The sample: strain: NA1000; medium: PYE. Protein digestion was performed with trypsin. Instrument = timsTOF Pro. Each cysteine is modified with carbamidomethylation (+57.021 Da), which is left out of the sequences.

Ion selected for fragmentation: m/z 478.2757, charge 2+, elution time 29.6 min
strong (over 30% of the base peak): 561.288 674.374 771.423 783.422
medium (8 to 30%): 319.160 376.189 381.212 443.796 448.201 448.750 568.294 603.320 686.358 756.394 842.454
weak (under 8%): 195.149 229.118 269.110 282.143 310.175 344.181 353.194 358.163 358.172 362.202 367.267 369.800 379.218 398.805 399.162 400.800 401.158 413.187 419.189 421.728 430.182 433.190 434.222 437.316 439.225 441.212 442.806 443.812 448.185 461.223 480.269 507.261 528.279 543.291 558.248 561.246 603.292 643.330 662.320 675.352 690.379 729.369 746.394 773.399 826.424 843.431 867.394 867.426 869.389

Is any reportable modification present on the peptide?
No, none to report.

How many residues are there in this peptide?
Number of residues: 9.

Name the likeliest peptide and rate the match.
{"LAPLLEDGK": "99%"}

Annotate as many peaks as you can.
- y3 +DGK, 319.160
- y4 +E, 448.201
- y5 +L, 561.288
- y6 +L, 674.374
- y7 +P, 771.423
- y8 +A, 842.454
- y8²⁺, 421.728
- int PLLED, 568.294

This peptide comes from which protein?
PDZ domain trypsin-like serine protease (CCNA_03396, A0A0H3CET4), residues 37 to 45.

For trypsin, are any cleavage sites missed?
Missed cleavages: none.

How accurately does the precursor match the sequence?
The mass error is -1.8 ppm, as the calculated m/z is 478.2766.

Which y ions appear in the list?
y3, y4, y5, y6, y7 and y8.